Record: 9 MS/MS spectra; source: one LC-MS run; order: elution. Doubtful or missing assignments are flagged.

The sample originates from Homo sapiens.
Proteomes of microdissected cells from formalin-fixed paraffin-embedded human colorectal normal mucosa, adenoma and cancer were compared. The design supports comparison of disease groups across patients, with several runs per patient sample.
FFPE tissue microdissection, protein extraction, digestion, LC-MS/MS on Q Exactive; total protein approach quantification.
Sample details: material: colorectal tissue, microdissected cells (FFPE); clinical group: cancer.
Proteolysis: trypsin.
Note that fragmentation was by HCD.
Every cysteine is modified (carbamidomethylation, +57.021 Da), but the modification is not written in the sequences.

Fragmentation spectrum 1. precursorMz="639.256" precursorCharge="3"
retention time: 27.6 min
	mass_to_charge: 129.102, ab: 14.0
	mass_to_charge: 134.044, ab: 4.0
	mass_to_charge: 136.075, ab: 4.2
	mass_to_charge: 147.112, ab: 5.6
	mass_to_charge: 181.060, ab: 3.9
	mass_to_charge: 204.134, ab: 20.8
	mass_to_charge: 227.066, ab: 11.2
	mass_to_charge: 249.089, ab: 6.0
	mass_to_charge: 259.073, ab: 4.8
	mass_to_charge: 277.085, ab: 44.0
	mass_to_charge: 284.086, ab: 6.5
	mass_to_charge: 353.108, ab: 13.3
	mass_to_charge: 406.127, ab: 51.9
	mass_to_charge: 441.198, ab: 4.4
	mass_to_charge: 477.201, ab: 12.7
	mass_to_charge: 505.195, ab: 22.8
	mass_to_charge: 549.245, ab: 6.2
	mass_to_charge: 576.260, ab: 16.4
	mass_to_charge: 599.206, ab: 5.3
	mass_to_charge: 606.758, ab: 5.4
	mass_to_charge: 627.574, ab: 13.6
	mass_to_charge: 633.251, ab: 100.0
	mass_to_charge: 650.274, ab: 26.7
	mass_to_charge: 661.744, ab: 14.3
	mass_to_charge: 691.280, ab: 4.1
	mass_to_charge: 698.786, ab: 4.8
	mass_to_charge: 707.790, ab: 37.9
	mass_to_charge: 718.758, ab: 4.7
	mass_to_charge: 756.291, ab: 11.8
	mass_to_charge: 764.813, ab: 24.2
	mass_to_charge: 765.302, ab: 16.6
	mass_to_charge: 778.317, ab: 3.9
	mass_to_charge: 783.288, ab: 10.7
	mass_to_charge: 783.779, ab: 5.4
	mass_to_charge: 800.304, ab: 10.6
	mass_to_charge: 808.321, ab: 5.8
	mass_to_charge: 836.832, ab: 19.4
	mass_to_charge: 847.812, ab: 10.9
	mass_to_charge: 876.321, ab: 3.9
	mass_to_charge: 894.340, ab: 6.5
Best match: QN(deam)GSNDSDRYSDNEEGK
P(correct): 95%
Explained intensity: 65%
Neutral mass: 1914.746 Da
Explained peaks:
129.10,y1-H2O
136.08,imm Y
147.11,y1
204.13,y2
227.07,b2-NH3
284.09,b3-NH3
549.25,y9++
576.26,y5
599.21,b6-H2O
606.76,y10++
633.25,p-H2O+++
650.27,y11++
661.74,b12-H2O++
691.28,y6
698.79,y12-H2O++
707.79,y12++
718.76,b13-H2O++
756.29,y13-NH3++
764.81,y13++
778.32,y7
783.29,b14-H2O++
783.78,b14-NH3++
808.32,y14++
836.83,y15++
847.81,b15-H2O++
876.32,b16-H2O++
894.34,y16++

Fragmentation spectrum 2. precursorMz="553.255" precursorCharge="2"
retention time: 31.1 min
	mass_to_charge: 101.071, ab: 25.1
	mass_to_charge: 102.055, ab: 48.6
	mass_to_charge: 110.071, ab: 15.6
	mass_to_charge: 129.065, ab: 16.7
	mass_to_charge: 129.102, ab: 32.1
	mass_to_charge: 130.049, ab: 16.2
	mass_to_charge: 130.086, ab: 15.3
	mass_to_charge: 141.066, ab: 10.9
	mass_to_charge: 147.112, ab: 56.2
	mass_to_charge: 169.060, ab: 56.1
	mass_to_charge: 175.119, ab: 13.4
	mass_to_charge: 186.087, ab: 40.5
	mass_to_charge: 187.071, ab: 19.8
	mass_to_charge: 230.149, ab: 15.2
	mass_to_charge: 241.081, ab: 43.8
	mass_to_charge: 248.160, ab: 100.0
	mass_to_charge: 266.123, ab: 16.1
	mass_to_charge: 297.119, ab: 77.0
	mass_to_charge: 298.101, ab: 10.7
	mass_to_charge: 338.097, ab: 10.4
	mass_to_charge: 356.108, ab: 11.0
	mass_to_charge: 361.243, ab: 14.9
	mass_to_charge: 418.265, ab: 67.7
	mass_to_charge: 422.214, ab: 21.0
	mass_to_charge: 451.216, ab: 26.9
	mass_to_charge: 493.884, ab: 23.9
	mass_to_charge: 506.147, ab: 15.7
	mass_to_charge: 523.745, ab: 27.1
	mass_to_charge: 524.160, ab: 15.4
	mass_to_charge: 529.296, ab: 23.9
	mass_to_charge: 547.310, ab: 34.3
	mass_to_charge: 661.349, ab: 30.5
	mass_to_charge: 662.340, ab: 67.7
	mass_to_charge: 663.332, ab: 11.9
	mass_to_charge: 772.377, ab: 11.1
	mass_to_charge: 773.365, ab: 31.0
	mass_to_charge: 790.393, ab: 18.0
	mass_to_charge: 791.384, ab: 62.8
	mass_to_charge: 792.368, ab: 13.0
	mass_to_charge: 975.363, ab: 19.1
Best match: EGQEDQ(deam)GLTK
P(correct): 90%
Not ruled out: EGQ(deam)EDQGLTK 5%
The peaks do not settle the modification site.
Explained intensity: 70%
Neutral mass: 1104.495 Da
Explained peaks for the first candidate:
101.07,imm Q
102.06,a1
129.10,y1-H2O
130.09,y1-NH3
147.11,y1
169.06,b2-H2O
186.09,int. GQ
187.07,b2
230.15,y2-H2O
248.16,y2
297.12,b3-H2O
298.10,b3-NH3
361.24,y3
418.27,y4
451.22,y8-H2O++
529.30,y5-H2O
547.31,y5
662.34,y6
773.37,y7-H2O
791.38,y7

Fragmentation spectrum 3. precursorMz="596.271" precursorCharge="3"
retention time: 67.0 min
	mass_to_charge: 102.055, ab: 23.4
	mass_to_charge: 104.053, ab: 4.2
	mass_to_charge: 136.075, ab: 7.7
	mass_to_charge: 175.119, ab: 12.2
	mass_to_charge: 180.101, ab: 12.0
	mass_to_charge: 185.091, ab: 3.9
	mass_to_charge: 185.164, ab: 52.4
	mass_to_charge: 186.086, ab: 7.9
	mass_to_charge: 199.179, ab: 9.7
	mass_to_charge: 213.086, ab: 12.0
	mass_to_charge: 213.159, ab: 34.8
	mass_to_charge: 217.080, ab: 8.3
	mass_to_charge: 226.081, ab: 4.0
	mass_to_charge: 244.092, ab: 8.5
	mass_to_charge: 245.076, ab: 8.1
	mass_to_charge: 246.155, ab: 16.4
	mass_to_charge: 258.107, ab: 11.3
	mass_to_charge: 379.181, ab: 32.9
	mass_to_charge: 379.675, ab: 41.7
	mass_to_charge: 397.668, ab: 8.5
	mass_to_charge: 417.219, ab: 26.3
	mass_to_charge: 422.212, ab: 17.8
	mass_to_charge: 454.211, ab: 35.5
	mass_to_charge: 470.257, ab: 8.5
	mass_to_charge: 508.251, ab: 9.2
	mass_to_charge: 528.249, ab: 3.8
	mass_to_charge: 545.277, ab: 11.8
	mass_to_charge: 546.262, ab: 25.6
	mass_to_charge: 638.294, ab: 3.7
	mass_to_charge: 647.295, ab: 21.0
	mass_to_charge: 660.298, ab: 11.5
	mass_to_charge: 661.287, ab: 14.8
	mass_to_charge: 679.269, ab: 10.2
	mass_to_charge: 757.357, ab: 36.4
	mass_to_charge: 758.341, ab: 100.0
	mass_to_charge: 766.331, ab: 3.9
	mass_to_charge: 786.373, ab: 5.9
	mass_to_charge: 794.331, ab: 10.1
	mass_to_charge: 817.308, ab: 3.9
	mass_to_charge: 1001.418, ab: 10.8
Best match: LVAGEMGQNEPDQ(deam)GGQR
P(correct): 55%
Not ruled out: LVAGEMGQN(deam)EPDQGGQR 45%
The peaks do not settle the modification site.
Neutral mass: 1785.791 Da
Explained peaks for the first candidate:
102.06,imm E
104.05,imm M
175.12,y1
185.09,int. PD-CO
185.16,a2
186.09,int. GQ
213.09,int. PD
213.16,b2
217.08,int. DQ(deam)-CO
226.08,int. NE-H2O
244.09,int. NE
245.08,int. DQ(deam)
258.11,int. AGE
379.68,y7++
417.22,y4
470.26,b5
546.26,y5
661.29,y6
758.34,y7
786.37,b8
1001.42,y9

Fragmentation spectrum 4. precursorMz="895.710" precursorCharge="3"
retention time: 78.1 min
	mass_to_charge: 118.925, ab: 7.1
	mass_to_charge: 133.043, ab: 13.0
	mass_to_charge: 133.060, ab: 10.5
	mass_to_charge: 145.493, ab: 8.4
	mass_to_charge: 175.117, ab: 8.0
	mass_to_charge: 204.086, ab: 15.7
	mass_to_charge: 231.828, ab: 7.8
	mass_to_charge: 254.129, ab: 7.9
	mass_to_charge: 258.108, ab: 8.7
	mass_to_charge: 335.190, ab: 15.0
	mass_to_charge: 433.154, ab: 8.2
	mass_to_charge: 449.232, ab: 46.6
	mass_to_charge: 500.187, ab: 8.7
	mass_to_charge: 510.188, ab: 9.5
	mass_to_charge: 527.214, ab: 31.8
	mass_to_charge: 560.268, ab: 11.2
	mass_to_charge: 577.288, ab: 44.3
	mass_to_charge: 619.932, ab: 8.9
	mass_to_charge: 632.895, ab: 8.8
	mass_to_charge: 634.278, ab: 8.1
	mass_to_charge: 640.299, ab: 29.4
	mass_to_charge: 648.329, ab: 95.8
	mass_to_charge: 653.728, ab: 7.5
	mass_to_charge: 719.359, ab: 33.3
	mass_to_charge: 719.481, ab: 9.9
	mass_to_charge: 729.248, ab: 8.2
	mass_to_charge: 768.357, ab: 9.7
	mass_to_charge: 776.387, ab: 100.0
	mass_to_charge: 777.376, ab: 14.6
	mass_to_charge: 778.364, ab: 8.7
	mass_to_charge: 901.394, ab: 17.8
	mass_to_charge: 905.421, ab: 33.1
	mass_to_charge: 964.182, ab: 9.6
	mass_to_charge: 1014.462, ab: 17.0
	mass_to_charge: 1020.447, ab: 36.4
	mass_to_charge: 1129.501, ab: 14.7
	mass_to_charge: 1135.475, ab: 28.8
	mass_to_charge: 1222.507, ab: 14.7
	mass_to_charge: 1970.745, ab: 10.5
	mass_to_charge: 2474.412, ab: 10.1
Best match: GTGSGGQLQDLDCSSSDDEGAAQNSTK
P(correct): 90%
Explained intensity: 73%
Neutral mass: 2684.108 Da
Explained peaks:
133.04,imm C(cam)
258.11,int. EGA
335.19,y3
449.23,y4
527.21,b7-H2O
560.27,y5-NH3
577.29,y5
640.30,b8-H2O
648.33,y6
719.36,y7
768.36,b9-H2O
776.39,y8
901.39,b10
905.42,y9
1020.45,y10
1129.50,b12
1135.48,y11
1222.51,y12

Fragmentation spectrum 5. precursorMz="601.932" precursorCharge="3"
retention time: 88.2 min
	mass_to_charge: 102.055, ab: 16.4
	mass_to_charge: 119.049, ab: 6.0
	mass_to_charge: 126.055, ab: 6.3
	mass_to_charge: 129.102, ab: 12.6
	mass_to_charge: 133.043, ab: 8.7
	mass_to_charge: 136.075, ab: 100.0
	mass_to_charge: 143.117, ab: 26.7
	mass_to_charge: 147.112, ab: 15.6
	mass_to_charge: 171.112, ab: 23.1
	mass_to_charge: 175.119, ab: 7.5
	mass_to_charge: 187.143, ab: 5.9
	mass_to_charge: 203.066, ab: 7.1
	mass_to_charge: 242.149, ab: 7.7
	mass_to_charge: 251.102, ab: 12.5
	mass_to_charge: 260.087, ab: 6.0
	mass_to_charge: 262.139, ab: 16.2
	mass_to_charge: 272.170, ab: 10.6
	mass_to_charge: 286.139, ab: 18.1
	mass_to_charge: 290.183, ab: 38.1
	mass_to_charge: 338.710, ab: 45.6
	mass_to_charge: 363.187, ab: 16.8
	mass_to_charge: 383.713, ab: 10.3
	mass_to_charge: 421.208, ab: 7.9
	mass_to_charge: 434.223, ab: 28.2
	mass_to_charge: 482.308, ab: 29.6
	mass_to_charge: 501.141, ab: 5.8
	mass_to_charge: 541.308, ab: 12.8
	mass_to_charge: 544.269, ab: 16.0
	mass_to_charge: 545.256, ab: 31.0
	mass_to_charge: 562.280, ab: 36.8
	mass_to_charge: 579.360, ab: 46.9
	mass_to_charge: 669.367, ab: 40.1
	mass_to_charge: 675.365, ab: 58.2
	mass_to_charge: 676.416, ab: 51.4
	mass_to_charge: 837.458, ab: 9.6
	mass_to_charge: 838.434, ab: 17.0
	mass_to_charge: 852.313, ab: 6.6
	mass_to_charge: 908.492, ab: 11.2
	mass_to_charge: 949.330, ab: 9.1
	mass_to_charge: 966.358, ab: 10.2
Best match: VADYCENNYIQATDK
P(correct): 99%
Explained intensity: 56%
Neutral mass: 1802.774 Da
Explained peaks:
102.06,imm E
129.10,y1-H2O
133.04,imm C(cam)
136.08,imm Y
143.12,a2
147.11,y1
171.11,b2
242.15,int. IQ
262.14,y2
286.14,b3
363.19,y3
434.22,y4
544.27,y5-H2O
545.26,y5-NH3
562.28,y5
675.37,y6
838.43,y7
852.31,b7
949.33,b8-NH3
966.36,b8

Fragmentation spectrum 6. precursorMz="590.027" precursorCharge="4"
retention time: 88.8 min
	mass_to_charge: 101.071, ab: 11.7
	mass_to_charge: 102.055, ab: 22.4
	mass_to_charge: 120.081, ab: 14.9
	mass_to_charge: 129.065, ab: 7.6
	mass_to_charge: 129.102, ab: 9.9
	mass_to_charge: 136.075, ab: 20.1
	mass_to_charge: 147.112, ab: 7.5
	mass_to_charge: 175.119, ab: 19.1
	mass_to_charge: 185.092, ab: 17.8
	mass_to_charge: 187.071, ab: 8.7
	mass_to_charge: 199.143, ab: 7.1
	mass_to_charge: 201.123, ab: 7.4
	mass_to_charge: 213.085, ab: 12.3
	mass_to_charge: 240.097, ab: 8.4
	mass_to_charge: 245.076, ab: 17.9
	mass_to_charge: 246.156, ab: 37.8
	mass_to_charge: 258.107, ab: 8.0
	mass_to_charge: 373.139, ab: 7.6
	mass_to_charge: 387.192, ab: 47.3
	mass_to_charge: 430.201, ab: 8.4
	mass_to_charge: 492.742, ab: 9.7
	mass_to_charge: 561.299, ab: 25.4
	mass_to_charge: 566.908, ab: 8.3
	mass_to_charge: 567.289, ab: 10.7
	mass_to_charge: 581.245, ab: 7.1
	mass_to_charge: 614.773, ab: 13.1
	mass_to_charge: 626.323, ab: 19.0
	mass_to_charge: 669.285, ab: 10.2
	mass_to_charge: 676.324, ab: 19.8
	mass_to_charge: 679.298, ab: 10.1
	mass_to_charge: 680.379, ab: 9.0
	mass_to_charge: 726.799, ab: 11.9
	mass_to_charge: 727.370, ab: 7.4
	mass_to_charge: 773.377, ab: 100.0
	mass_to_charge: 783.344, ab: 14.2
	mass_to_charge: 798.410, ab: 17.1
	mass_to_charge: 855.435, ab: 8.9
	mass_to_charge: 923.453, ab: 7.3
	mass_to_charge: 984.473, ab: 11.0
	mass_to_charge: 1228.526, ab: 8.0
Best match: SGERPVTAGEEDEQVPDSIDAR
P(correct): 99%
Explained intensity: 77%
Neutral mass: 2356.079 Da
Explained peaks:
101.07,imm Q
102.06,imm E
129.07,int. AG
175.12,y1
185.09,int. PD-CO
187.07,int. GE
201.12,int. VT
213.09,int. PD
240.10,int. EQ-H2O
245.08,int. ED
246.16,y2
258.11,int. EQ
387.19,y7++
430.20,b4
492.74,b10++
561.30,y5
614.77,b12++
626.32,b6
676.32,y6
679.30,b13++
727.37,b7
773.38,y7
798.41,b8
855.44,b9
984.47,b10
1228.53,b12

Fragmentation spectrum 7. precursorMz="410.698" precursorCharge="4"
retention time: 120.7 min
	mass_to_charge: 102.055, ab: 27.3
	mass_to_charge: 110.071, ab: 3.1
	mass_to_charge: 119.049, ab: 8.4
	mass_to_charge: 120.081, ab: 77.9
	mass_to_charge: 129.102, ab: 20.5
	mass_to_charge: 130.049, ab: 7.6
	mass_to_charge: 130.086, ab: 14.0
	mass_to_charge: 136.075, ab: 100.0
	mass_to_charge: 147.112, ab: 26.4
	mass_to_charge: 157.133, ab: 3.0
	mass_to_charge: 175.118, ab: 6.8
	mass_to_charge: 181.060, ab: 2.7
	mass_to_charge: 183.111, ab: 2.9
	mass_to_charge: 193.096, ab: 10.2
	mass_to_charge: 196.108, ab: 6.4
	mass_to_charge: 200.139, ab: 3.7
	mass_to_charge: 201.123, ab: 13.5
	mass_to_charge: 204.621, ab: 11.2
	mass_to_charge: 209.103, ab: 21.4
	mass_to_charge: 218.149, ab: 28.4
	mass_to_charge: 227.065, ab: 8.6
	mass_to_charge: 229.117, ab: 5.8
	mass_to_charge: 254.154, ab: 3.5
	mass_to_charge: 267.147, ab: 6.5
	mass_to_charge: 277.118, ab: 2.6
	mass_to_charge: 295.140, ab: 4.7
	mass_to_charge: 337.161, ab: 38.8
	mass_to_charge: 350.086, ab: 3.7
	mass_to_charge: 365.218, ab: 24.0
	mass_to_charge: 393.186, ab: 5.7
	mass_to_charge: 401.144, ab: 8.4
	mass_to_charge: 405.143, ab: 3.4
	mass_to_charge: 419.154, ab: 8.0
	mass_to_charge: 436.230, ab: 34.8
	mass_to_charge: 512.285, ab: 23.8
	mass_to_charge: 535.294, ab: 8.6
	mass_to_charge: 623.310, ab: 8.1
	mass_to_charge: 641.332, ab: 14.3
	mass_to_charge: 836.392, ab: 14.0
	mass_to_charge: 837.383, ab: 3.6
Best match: AHQVVEDGYEFFAK
P(correct): 99%
Explained intensity: 82%
Neutral mass: 1638.763 Da
Explained peaks:
102.06,imm E
110.07,imm H
120.08,imm F
129.10,y1-H2O
130.09,y1-NH3
136.08,imm Y
147.11,y1
183.11,y3++
200.14,y2-H2O
201.12,y2-NH3
209.10,b2
218.15,y2
229.12,int. VE
277.12,int. EF
337.16,b3
365.22,y3
436.23,b4
512.29,y4
535.29,b5
623.31,y5-H2O
641.33,y5
836.39,b8

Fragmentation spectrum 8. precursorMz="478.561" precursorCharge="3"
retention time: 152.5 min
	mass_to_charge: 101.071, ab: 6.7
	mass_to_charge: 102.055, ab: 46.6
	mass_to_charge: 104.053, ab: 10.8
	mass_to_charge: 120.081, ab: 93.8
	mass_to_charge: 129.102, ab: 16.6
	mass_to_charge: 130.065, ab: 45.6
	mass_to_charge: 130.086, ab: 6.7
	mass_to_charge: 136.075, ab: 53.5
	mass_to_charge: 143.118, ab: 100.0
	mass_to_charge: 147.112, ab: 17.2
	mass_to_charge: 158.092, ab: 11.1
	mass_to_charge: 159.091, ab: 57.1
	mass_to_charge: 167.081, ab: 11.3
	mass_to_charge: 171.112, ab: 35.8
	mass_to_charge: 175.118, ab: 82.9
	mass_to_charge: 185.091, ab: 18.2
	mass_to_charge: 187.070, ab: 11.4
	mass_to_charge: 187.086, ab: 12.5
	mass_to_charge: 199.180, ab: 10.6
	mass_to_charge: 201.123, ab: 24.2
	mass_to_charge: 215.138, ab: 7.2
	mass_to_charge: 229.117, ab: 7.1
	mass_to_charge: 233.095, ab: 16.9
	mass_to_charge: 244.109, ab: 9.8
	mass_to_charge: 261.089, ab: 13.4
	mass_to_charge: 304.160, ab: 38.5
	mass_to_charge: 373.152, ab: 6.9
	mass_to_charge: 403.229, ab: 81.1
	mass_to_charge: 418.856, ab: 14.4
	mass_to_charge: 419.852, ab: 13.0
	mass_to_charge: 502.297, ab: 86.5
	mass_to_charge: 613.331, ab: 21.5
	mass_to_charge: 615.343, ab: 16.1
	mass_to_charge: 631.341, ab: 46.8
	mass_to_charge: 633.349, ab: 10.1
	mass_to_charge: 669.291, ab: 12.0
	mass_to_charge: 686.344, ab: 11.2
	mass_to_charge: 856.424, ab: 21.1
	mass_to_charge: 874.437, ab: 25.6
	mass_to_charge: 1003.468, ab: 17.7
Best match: GLEMEGWEVVER
P(correct): 99%
Explained intensity: 66%
Neutral mass: 1432.661 Da
Explained peaks:
102.06,imm E
104.05,imm M
143.12,a2
158.09,y1-NH3
159.09,imm W
171.11,b2
175.12,y1
187.07,int. EG
201.12,int. EV-CO
229.12,int. EV
233.10,int. EM-CO
244.11,int. GW
261.09,int. EM
304.16,y2
373.15,int. EGW
403.23,y3
502.30,y4
613.33,y5-H2O
631.34,y5
856.42,y7-H2O
874.44,y7

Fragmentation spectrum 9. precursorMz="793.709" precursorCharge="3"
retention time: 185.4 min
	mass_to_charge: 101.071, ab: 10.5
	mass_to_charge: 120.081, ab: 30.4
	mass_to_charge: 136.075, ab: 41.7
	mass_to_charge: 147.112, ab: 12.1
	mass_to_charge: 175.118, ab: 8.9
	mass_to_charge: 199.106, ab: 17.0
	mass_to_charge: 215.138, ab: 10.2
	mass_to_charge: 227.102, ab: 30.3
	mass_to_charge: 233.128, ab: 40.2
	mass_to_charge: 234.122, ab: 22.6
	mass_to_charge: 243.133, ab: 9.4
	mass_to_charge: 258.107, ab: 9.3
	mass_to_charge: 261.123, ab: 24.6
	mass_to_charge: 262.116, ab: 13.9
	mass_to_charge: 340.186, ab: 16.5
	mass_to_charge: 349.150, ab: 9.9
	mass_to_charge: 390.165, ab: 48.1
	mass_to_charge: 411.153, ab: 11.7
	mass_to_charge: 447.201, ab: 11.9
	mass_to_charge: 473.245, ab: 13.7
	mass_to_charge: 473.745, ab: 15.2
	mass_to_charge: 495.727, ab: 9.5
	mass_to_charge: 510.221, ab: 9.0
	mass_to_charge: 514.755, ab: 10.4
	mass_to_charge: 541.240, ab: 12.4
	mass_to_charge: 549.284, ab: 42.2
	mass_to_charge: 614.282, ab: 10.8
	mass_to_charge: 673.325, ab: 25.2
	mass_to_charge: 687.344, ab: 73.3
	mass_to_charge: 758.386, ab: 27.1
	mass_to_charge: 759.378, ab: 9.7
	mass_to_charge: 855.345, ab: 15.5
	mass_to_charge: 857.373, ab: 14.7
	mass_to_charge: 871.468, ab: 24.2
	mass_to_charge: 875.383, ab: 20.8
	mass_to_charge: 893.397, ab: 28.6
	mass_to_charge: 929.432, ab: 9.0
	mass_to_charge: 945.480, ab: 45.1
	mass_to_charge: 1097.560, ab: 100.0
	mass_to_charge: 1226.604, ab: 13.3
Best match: QESTVSFNPYEPELAPWAADK
P(correct): 90%
Explained intensity: 77%
Neutral mass: 2378.105 Da
Explained peaks:
101.07,a1
120.08,imm F
136.08,imm Y
147.11,y1
199.11,int. EP-CO
215.14,int. EL-CO
227.10,int. EP
233.13,int. PY-CO
234.12,int. FN-CO
243.13,int. EL
258.11,b2
261.12,int. PY
262.12,int. FN
340.19,int. PEL
349.15,int. SFN
390.17,int. PYE
541.24,int. PWAAD
549.28,y10++
614.28,b6-H2O
687.34,y6
758.39,y7
871.47,y8
875.38,b8-H2O
893.40,b8
1097.56,y10
1226.60,y11